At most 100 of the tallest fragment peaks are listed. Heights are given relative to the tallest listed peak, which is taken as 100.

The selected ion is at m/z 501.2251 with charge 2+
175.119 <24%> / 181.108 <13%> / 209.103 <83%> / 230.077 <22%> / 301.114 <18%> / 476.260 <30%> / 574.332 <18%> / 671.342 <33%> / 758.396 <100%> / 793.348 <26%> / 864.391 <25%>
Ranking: {"HASDDFPGR": "99%"}
Modifications: none; Calculated monoisotopic mass: 1000.4363 Da; Protein: Probable short-chain dehydrogenase (PA4162, Q9HWL9); Location: 37-45; Order taken from the database: S3-D5, F6-G8
Labelled peaks:
175.119  y1+
181.108  a2+
209.103  b2+
476.260  y4+
793.348  y7+
864.391  y8+

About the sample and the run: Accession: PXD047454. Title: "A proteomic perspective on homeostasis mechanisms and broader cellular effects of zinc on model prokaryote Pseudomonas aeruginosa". Species sampled: Pseudomonas aeruginosa PAO1. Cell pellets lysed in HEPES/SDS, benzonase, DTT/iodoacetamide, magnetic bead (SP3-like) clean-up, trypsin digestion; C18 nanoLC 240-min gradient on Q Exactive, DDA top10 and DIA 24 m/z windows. Sample details: material: cells; medium: M9 minimal medium; time: 16 h (mid-log phase). The peptides result from digestion with trypsin. What were the spectra measured on? Q Exactive.